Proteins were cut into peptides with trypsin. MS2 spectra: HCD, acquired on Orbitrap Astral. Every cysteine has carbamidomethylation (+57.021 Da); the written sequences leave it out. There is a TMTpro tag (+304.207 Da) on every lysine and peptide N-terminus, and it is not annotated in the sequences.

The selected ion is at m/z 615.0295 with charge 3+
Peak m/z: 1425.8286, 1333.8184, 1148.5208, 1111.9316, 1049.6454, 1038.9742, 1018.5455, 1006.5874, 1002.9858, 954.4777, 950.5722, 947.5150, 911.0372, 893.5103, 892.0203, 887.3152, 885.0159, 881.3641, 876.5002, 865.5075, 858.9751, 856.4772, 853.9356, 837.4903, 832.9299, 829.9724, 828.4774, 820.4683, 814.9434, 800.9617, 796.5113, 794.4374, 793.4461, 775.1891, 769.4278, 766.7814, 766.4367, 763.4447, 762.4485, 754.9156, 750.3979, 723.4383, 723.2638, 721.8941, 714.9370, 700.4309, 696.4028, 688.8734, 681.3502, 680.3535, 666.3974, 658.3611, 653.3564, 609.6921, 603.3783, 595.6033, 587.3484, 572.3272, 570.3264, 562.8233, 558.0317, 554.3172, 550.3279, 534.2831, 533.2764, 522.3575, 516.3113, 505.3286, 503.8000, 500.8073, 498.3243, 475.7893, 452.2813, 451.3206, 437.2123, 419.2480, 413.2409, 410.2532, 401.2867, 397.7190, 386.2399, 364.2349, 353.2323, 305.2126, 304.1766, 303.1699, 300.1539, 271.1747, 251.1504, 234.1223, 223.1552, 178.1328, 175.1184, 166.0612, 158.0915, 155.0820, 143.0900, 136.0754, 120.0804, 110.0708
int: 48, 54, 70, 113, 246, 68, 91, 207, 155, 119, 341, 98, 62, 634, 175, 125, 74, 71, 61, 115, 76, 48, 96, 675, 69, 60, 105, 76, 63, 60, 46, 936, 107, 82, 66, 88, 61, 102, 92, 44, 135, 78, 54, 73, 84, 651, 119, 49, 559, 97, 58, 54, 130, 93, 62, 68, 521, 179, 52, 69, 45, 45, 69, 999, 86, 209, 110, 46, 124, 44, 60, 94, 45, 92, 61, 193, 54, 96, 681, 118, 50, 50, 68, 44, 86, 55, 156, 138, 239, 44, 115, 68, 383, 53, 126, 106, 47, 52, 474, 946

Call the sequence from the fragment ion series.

Precursor: m/z 615.0295; charge: 3+; neutral mass: 1842.067 Da.

Take water plus a proton (19.018) as the start and read the y series from the C-terminus:
y1 175.1184: +156.1006 = R
y3 401.2867: +226.1683 = a gap consistent with L/I + L/I
y4 516.3113: +115.0246 = D
y5 587.3484: +71.0371 = A
y6 700.4309: +113.0825 = L/I
y7 837.4903: +137.0594 = H
y8 950.5722: +113.0819 = L/I
y9 1049.6454: +99.0732 = V
Subtract the last y ion from the whole peptide (MH+): 793.43 = residues not identified by this step

The b series is read from the N-terminus and starts from a proton (1.007):
b2 534.2831: +533.2758 = a mass that would fit D + N, after taking off the terminal +304.21
b3 681.3502: +147.0671 = F
b4 794.4374: +113.0872 = L/I
b5 893.5103: +99.0729 = V
b6 1006.5874: +113.0771 = L/I

The steps fix {533.2758}FLVLHLAD{226.1683}R, where a mass stands for residues that they leave open. L stands for leucine or isoleucine, which have the same mass.

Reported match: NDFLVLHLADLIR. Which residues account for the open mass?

Gap 533.2758 -> (tmtpro)-ND (533.277)
Gap 226.1683 -> LI (226.168)
The peptide's calculated mass is 1842.069 Da.

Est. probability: 99%
What each peak is: 534.2831 = b2, 110.0708 = Imm-H, 794.4374 = b4, 401.2867 = y3, 837.4903 = y7, 700.4309 = y6, 893.5103 = b5, 681.3502 = b3, 587.3484 = y5, 120.0804 = Imm-F, 175.1184 = y1, 950.5722 = y8, 1049.6454 = y9, 251.1504 = internal LH, 1006.5874 = b6, 419.2480 = y7^2, 572.3272 = b7^2, 300.1539 = internal LAD, 271.1747 = y2-NH3, 653.3564 = a3, 158.0915 = y1-NH3, 223.1552 = internal LH-CO, 865.5075 = a5, 516.3113 = y4, 475.7893 = y8^2, 820.4683 = y7-NH3, 721.8941 = b10^2, 769.4278 = b11-H2O^2, 437.2123 = internal HLAD, 766.4367 = a4, 413.2409 = internal LADL, 570.3264 = y5-NH3, 364.2349 = internal LHL, 305.2126 = tag ion